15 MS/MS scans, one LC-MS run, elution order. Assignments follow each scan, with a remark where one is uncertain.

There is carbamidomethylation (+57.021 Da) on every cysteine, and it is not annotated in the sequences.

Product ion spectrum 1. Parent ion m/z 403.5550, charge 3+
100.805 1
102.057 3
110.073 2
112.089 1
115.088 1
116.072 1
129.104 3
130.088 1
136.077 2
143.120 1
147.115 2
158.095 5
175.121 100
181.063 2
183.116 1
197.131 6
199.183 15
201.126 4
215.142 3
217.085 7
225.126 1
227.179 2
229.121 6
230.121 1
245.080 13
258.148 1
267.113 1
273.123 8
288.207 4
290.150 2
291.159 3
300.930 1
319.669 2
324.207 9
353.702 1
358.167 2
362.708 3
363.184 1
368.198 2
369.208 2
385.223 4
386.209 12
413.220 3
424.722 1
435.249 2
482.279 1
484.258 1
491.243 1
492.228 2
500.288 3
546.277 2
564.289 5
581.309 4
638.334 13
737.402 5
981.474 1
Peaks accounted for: y1 (147.115), y3 (413.220), y4 (484.258), y5 (581.309), y5(2+) (291.159), y6 (638.334), y6(2+) (319.669), y7 (737.402), y7(2+) (369.208), y9 (981.474), y9(2+) (491.243), b2 (227.179), y1-H2O (129.104), y1-NH3 (130.088), y2-H2O (258.148), y5-NH3 (564.289), y8-H2O(2+) (424.722), a2 (199.183), internal IDE (358.167), internal GPAH (363.184), E immonium (102.057), H immonium (110.073)
Top candidate: LIDEVGPAHEK as its M+1 isotope - probable; alternatively LLDEVGPAHEK as its M+1 isotope - outside chance
The sequence fits with Ile and with Leu.

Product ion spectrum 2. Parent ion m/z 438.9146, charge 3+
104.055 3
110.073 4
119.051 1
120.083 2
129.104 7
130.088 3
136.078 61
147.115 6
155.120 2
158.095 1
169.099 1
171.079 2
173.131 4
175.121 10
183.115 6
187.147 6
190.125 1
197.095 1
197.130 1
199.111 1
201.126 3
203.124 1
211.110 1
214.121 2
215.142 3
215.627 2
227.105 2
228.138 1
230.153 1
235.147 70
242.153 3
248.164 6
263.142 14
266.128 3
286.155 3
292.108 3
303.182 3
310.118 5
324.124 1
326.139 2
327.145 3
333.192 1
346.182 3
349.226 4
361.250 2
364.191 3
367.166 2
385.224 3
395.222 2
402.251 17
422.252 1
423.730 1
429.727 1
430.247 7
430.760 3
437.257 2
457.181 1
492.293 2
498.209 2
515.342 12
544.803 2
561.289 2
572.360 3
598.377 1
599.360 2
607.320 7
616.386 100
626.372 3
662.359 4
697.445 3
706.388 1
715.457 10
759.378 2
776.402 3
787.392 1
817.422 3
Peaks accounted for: y1 (175.121), y3 (333.192), y4 (430.247), y4(2+) (215.627), y5 (561.289), y7 (787.392), y1-NH3 (158.095), M immonium (104.055)
Top candidate: VKNAIPEMPASR as its M+2 isotope - favoured

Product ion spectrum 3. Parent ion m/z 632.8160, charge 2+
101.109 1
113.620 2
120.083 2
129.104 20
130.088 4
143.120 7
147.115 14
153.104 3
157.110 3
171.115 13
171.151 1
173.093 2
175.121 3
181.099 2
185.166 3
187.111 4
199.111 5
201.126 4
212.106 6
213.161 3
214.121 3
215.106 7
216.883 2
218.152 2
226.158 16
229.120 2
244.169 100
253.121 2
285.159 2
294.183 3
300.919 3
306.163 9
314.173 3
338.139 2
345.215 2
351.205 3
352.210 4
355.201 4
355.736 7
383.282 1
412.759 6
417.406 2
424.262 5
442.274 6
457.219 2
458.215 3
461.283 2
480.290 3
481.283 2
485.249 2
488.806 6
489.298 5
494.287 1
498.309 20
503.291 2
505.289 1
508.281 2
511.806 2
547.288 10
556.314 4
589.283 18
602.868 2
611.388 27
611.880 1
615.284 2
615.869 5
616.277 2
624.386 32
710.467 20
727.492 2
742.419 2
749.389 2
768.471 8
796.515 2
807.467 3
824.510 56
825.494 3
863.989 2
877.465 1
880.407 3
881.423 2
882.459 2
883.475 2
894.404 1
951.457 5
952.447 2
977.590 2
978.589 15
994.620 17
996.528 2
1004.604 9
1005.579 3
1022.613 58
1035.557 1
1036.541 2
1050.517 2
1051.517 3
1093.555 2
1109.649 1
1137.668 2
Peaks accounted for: y1 (147.115), y2 (294.183), y4 (508.281), y7 (880.407), y8 (951.457), y9 (1050.517), b2 (215.106), b3 (314.173), y1-H2O (129.104), y1-NH3 (130.088), a2 (187.111), K immonium (101.109), F immonium (120.083), y9 M+1 (1051.517)
Top candidate: VDVAN[+0.9840]QEDVFK - favoured

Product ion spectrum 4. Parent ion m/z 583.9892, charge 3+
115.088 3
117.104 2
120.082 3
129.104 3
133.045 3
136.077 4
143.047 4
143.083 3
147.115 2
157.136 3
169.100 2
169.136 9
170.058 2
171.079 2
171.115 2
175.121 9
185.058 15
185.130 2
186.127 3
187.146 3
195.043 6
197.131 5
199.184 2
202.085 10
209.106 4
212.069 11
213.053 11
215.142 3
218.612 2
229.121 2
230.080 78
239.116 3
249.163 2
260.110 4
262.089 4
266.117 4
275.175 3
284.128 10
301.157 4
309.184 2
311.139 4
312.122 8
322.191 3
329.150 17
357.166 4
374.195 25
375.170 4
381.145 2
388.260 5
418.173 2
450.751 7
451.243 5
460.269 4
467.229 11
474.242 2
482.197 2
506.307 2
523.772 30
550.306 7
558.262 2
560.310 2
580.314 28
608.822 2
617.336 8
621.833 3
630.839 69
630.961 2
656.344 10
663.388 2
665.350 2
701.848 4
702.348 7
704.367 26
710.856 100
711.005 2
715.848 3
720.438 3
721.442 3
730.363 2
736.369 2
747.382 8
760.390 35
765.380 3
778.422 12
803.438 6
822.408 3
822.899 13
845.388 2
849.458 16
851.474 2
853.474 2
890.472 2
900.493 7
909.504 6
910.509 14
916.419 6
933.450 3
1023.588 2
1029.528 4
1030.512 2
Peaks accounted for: y1 (147.115), y3 (275.175), y4 (388.260), y6 (560.310), y7 (617.336), y8 (704.367), y9 (803.438), y10 (900.493), y10(2+) (450.751), b2 (209.106), b3 (322.191), b4 (451.243), b5 (550.306), b6 (663.388), b7 (778.422), b8 (849.458), y1-H2O (129.104)
Top candidate: AHIEVLDAPVSGGDLGAK as its M+1 isotope - secure

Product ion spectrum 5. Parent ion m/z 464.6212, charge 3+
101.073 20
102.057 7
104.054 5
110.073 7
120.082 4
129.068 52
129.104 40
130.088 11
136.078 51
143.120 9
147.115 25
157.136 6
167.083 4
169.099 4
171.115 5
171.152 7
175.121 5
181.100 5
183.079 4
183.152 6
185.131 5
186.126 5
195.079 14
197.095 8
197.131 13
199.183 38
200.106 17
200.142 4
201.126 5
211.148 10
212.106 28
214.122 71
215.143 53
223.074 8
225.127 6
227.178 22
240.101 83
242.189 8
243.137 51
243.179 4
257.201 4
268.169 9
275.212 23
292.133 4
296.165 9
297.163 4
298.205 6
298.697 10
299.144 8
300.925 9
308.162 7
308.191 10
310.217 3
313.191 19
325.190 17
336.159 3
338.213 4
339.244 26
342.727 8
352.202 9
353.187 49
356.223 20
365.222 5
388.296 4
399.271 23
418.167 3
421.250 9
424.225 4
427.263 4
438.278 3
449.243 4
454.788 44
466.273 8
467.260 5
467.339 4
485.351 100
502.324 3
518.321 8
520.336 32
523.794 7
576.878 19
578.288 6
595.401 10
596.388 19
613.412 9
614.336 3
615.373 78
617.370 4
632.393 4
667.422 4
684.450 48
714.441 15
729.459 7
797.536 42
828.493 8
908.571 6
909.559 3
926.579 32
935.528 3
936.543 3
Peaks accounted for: y1 (147.115), y2 (275.212), y3 (388.296), y4 (485.351), y4(2+) (243.179), y5 (613.412), y6 (684.450), y6(2+) (342.727), y7 (797.536), y7(2+) (399.271), y8 (926.579), y9(2+) (520.336), y10(2+) (576.878), b2 (240.101), b3 (353.187), b4 (466.273), y1-H2O (129.104), y1-NH3 (130.088), y2-H2O (257.201), y4-H2O (467.339), y5-NH3 (596.388), y5-NH3(2+) (298.697), y6-NH3 (667.422), y8-H2O (908.571), y8-NH3 (909.559), y8-H2O(2+) (454.788), y11-NH3(2+) (632.393), b2-NH3 (223.074), b3-NH3 (336.159), b4-NH3 (449.243), b5-NH3 (578.288), a2 (212.106), a3 (325.190), a4 (438.278), internal LA-CO (157.136), internal PL-CO (183.152), internal LA (185.131), internal LL-CO (199.183), internal AQ (200.106), internal PL (211.148), internal LE-CO (215.143), internal LE-H2O (225.127), internal LL (227.178), internal LK (242.189), internal LE (243.137), internal LAQ (313.191), internal LLE-H2O (338.213), internal PLK (339.244), internal LLE (356.223), internal LELA (427.263), Q immonium (101.073), E immonium (102.057)
Top candidate: [-18.0106]-EQLLELAQPLKK - favoured

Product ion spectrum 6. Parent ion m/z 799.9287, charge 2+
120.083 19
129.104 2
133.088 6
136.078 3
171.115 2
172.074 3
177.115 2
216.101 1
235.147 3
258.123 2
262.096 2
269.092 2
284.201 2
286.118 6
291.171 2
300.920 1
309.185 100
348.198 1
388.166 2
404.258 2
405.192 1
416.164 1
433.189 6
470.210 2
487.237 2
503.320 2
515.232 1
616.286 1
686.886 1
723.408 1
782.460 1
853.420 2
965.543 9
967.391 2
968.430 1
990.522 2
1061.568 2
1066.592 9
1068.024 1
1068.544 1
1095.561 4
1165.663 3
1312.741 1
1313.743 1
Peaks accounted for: y3 (291.171), y4 (404.258), y9 (965.543), y10 (1066.592), y11 (1165.663), y12 (1312.741), b2 (172.074), b3 (286.118), b4 (433.189), y1-H2O (129.104), b3-NH3 (269.092), b4-NH3 (416.164), b5-NH3 (515.232), b6-NH3 (616.286), a3 (258.123), a4 (405.192), internal FVT (348.198), F immonium (120.083), Y immonium (136.078), y12 M+1 (1313.743)
Top candidate: NGNFVTPTYTVIGSK as its M+1 isotope - secure

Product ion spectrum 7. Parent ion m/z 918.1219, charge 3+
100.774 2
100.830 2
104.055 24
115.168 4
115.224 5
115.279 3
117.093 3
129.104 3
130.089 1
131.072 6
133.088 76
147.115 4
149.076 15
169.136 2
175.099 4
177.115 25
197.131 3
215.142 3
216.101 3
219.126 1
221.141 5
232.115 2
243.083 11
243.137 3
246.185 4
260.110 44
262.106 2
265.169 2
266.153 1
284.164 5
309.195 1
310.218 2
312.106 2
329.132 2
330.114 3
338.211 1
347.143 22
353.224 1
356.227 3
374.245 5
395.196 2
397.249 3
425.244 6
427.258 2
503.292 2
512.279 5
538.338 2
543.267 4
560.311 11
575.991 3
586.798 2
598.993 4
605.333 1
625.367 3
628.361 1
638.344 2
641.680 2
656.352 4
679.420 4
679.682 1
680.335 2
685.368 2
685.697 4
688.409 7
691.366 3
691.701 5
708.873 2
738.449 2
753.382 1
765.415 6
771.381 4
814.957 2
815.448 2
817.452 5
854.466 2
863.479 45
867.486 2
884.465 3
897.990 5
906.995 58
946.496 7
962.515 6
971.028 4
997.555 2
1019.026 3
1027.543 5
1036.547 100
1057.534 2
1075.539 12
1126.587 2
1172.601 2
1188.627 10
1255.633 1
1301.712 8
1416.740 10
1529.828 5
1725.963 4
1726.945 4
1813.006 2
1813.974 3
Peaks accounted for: y1 (147.115), y10 (1075.539), y11 (1172.601), y11(2+) (586.798), b2 (243.137), b3 (356.227), b4 (427.258), y1-H2O (129.104), y1-NH3 (130.089), y10-H2O (1057.534), b3-H2O (338.211), a2 (215.142), M immonium (104.055)
Top candidate: EILAVGEMKDFTDEPNDEIIDATGK as its M+2 isotope - uncertain

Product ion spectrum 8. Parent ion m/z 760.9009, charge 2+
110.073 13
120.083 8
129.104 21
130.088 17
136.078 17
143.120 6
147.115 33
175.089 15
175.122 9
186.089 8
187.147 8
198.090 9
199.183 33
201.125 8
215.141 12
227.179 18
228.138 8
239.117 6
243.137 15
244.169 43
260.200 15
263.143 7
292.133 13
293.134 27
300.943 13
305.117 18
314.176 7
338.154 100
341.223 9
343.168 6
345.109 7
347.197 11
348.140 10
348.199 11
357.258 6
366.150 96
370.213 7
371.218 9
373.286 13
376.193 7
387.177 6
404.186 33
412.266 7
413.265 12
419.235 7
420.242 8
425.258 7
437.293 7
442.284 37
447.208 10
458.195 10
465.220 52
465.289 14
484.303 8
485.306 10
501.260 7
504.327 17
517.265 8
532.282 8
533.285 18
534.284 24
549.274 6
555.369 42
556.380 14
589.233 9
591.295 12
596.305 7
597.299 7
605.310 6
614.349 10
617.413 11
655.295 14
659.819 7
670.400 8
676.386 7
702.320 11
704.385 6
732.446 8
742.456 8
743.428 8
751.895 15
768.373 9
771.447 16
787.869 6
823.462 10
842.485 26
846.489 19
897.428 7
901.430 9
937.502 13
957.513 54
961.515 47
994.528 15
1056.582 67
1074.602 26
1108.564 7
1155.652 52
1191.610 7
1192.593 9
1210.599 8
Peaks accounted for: y1 (175.122), y4 (442.284), y5 (555.369), y6 (670.400), y7 (771.447), y8 (842.485), y9 (957.513), y10 (1056.582), y11 (1155.652), b2 (366.150), b3 (465.220), y4-NH3 (425.258), b2-H2O (348.140), b3-H2O (447.208), a1 (175.089), a2 (338.154), precursor-H2O(2+) (751.895), internal VVD (314.176), Y immonium (136.078)
Top candidate: W[+15.9949]YVVDATDIPLGR - favoured

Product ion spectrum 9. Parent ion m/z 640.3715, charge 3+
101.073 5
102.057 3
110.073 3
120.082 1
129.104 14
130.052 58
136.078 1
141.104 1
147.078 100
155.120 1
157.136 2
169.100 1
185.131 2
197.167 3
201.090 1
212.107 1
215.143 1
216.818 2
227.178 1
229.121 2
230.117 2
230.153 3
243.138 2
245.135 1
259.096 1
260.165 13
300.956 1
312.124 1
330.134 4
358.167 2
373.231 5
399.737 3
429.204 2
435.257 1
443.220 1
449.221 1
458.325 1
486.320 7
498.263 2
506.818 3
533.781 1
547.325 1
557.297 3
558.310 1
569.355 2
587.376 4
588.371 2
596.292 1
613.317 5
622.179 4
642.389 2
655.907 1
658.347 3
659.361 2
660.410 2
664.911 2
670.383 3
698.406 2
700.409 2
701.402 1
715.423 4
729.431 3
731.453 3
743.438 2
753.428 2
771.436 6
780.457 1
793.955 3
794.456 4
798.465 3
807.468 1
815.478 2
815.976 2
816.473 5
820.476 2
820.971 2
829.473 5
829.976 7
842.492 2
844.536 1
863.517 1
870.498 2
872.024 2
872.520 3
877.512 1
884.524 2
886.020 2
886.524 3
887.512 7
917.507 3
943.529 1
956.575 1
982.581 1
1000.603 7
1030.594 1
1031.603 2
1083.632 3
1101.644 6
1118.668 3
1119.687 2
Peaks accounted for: y1 (147.078), y2 (260.165), y8 (917.507), y9 (1030.594), b3 (373.231), b4 (486.320), b6 (715.423), b7 (816.473), b8 (887.512), b9 (1000.603), b10 (1101.644), b12(2+) (664.911), b13(2+) (729.431), b14(2+) (793.955), b15(2+) (829.473), b16(2+) (886.020), y1-NH3 (130.052), y2-NH3 (243.138), y4-NH3 (443.220), y15-H2O(2+) (820.476), y15-NH3(2+) (820.971), b5-H2O (569.355), b6-NH3 (698.406), b7-H2O (798.465), b7-H2O(2+) (399.737), b8-NH3 (870.498), b8-H2O(2+) (435.257), b9-H2O (982.581), b10-H2O (1083.632), b12-H2O(2+) (655.907), b16-NH3(2+) (877.512), a4 (458.325), internal AL-CO (157.136), internal AL (185.131), internal EA (201.090), internal TQ-H2O (212.107), internal LT (215.143), internal IL (227.178), internal VE (229.121), internal TQ (230.117), internal TK (230.153), internal MI (245.135), internal EE (259.096), internal EEA-H2O (312.124), internal EEA (330.134), internal VEE (358.167), internal VEEA (429.204), Q immonium (101.073), E immonium (102.057), b14(2+) M+1 (794.456), b15(2+) M+1 (829.976), b16(2+) M+1 (886.524), y9 M+1 (1031.603)
Top candidate: KMILTQTALTKVEEALQ as its M+2 isotope - secure

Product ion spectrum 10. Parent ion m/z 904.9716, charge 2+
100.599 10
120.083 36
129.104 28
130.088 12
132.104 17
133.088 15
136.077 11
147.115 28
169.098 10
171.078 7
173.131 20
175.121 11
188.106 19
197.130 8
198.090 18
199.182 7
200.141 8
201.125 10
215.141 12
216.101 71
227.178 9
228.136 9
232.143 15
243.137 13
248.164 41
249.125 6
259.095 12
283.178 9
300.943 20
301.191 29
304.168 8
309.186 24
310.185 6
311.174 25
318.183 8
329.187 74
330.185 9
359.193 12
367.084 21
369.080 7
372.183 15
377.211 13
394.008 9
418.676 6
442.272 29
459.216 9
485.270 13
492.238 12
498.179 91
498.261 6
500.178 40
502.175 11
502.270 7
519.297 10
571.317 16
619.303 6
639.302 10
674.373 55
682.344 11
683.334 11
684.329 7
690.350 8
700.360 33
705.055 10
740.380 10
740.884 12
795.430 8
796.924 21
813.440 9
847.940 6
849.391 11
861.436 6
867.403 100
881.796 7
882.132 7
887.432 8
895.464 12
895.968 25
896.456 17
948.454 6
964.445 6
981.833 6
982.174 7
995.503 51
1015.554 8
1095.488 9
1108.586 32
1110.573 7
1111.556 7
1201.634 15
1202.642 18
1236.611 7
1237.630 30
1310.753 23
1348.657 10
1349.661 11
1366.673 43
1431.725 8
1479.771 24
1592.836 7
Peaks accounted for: y1 (147.115), y2 (248.164), y3 (377.211), y4 (492.238), y5 (639.302), y7 (867.403), y8 (995.503), y9 (1108.586), y10 (1237.630), y11 (1366.673), y12 (1479.771), y12(2+) (740.380), y13 (1592.836), y13(2+) (796.924), b2 (216.101), b3 (329.187), b4 (442.272), b5 (571.317), b6 (700.360), b7 (813.440), b12 (1431.725), y1-H2O (129.104), y1-NH3 (130.088), y3-H2O (359.193), y7-H2O (849.391), y11-H2O (1348.657), y11-NH3 (1349.661), b2-H2O (198.090), b3-H2O (311.174), b6-H2O (682.344), b6-NH3 (683.334), b7-H2O (795.430), a2 (188.106), a3 (301.191), precursor-H2O(2+) (895.464), precursor-NH3(2+) (895.968), internal TL-H2O (197.130), internal LL-CO (199.182), internal TL (215.141), internal LL (227.178), internal LE (243.137), internal EE (259.095), internal LEE (372.183), internal LLEE (485.270), F immonium (120.083), y12(2+) M+1 (740.884)
Top candidate: NTLLEEIKPMFDETK as its M+1 isotope - secure

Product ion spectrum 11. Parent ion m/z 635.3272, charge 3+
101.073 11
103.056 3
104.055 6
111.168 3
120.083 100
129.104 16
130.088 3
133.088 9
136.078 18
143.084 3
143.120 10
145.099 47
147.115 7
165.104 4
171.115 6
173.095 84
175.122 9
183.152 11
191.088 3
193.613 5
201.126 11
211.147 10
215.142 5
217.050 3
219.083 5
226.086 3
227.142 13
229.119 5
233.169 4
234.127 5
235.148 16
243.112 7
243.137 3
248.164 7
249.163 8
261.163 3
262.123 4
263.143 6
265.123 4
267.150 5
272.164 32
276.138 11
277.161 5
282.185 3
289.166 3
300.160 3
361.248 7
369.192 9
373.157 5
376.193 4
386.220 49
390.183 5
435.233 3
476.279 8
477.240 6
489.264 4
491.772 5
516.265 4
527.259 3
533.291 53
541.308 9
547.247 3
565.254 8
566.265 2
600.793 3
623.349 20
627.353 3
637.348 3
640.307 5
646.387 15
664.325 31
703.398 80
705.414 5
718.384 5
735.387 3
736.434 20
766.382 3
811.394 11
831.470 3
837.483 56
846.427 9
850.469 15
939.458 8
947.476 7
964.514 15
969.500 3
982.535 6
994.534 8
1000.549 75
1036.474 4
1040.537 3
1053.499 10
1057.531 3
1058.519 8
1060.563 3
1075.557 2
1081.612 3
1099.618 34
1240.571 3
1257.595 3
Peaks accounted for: y1 (175.122), y2 (289.166), y3 (386.220), y3(2+) (193.613), y4 (533.291), y4(2+) (267.150), y6 (703.398), y7 (850.469), y8 (964.514), y12(2+) (735.387), b5 (565.254), b6 (664.325), b7 (811.394), b8 (939.458), b9 (1053.499), b9(2+) (527.259), b10(2+) (600.793), b11 (1257.595), y3-NH3 (369.192), y4-NH3 (516.265), y9-NH3 (1075.557), b5-H2O (547.247), b9-NH3 (1036.474), b11-NH3 (1240.571), internal FQN (390.183), Q immonium (101.073), M immonium (104.055), F immonium (120.083)
Top candidate: KSMSMVFQNFGLFPNR as its M+1 isotope - secure

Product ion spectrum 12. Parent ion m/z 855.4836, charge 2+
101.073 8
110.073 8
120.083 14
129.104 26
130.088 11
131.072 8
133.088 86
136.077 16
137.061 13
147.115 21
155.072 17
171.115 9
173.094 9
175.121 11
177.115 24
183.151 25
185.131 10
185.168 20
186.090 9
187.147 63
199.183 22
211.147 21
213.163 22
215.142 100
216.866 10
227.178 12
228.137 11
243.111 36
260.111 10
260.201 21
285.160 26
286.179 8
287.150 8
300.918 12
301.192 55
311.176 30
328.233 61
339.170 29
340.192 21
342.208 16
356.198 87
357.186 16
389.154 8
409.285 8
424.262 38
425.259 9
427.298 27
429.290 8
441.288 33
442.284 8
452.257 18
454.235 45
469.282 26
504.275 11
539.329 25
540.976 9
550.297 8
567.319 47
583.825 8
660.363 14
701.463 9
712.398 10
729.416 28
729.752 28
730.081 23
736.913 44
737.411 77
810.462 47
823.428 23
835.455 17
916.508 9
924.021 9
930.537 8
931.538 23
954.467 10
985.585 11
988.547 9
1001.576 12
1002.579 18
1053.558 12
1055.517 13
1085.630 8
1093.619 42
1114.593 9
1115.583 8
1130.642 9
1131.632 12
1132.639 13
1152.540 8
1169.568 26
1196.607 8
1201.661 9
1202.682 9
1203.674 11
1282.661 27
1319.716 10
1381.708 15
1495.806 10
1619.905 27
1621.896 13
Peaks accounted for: y1 (147.115), y2 (260.201), y4 (504.275), y6 (660.363), y7 (823.428), y8 (954.467), y9 (1055.517), y10 (1169.568), y11 (1282.661), y12 (1381.708), b2 (215.142), b3 (328.233), b4 (427.298), y1-H2O (129.104), y1-NH3 (130.088), y10-NH3 (1152.540), b4-H2O (409.285), a2 (187.147), Y immonium (136.077)
Top candidate: TIIVLNTMYGVDELK as its M+1 isotope - probable

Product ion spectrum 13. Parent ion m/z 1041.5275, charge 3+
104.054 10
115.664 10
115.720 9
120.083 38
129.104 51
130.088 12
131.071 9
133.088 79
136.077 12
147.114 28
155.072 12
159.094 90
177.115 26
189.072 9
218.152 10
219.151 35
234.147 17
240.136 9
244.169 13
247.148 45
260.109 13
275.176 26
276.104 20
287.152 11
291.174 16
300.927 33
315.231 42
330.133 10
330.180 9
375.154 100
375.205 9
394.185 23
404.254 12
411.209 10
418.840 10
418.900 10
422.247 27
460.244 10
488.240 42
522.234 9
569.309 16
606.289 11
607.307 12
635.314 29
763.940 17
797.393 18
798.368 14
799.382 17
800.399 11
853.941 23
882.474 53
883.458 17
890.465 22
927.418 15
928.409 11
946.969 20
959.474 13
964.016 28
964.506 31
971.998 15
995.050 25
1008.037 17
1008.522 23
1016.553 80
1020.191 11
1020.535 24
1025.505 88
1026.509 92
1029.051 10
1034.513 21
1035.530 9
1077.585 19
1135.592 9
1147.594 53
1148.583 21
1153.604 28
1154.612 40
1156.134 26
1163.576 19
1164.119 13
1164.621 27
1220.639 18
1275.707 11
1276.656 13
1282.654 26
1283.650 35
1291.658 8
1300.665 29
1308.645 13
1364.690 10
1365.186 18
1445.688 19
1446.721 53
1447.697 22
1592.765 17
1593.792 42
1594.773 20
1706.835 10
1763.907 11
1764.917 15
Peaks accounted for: y1 (147.114), y2 (234.147), y4 (404.254), y12 (1147.594), y13 (1275.707), y17 (1763.907), y17(2+) (882.474), y18(2+) (964.016), y19(2+) (1020.535), y22(2+) (1156.134), y23(2+) (1220.639), y24(2+) (1300.665), y25(2+) (1364.690), b2 (247.148), b3 (394.185), b4 (522.234), y1-H2O (129.104), y1-NH3 (130.088), y24-H2O(2+) (1291.658), a2 (219.151), precursor-NH3(3+) (1035.530), M immonium (104.054), F immonium (120.083), Y immonium (136.077), y25(2+) M+1 (1365.186), y17 M+1 (1764.917)
Top candidate: VFM[+15.9949]QCEGTLLYPMFIKPANMGSSVGISK as its M+1 isotope - probable

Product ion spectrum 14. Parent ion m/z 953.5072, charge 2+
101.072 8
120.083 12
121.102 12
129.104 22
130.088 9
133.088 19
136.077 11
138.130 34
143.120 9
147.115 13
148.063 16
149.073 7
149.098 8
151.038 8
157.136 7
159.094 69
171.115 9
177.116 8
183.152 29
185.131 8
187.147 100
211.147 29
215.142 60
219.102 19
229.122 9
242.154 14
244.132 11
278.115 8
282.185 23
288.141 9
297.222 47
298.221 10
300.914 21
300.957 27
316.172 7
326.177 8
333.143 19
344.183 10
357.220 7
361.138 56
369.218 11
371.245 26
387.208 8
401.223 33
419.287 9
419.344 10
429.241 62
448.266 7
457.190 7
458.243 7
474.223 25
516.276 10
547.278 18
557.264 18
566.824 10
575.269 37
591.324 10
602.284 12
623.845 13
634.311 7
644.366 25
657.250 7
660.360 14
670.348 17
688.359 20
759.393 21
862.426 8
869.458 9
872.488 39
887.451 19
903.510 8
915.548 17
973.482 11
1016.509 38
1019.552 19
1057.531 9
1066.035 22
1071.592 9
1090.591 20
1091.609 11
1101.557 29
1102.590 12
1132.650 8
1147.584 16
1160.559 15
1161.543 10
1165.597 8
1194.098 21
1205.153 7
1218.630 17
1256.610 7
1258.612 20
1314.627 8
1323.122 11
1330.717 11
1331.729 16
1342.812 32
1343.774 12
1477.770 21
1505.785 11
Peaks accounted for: none made
Top candidate: unidentified

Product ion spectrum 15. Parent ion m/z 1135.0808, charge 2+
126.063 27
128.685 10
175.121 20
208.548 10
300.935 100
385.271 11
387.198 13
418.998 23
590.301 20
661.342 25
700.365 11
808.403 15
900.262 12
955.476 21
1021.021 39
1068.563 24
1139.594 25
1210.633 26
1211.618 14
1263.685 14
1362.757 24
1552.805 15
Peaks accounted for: y1 (175.121), y6 (590.301), y7 (661.342), y8 (808.403), y9 (955.476), y10 (1068.563), y11 (1139.594), y12 (1210.633), y15 (1552.805), b4 (387.198)
Top candidate: SGIESLEN[+0.9840]NIAALFFAGATGER as its M+1 isotope - uncertain; alternatively SGIESLENN[+0.9840]IAALFFAGATGER as its M+1 isotope - outside chance

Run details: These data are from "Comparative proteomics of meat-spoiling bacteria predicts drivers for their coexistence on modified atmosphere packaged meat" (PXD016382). Experimental condition: material: bacterial cells; medium: meat simulation medium; time: exponential growth phase. Protease: trypsin. Mass spectrometer: Q Exactive HF-X. Fragmentation method: HCD.